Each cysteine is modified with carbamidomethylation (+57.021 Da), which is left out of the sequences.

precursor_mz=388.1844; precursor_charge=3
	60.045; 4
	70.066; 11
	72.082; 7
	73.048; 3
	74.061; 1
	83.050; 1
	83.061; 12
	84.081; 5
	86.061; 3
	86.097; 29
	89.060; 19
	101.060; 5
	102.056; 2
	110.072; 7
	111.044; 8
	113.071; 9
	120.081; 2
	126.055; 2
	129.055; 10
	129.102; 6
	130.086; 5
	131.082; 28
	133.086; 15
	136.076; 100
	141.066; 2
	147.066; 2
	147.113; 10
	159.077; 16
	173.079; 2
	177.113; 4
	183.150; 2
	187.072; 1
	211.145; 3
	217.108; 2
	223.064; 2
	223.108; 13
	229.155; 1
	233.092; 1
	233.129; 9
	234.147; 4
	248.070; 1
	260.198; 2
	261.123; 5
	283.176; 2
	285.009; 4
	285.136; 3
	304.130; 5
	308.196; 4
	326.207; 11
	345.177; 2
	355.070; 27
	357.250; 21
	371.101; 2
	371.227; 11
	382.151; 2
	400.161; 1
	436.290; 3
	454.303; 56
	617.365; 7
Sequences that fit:
#1 HFDTLGEESK (prob. 90%)
Calculated monoisotopic mass: 1161.5302 Da; Backbone bonds with an ion: 4 of 9
Assigned peaks: {"immonium L/I": 86.097, "y1": 147.113, "immonium H": 110.072, "y1-H2O": 129.102, "y1-NH3": 130.086, "immonium K-NH3": 84.081, "y2": 234.147, "immonium S": 60.045, "b2": 285.136, "y3-H2O": 345.177, "b3-H2O": 382.151, "immonium F": 120.081, "immonium E": 102.056, "b3": 400.161, "y1 2+": 74.061}

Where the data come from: Experimental condition: organism: Helicobacter pylori. Proteins were proteolysed with trypsin.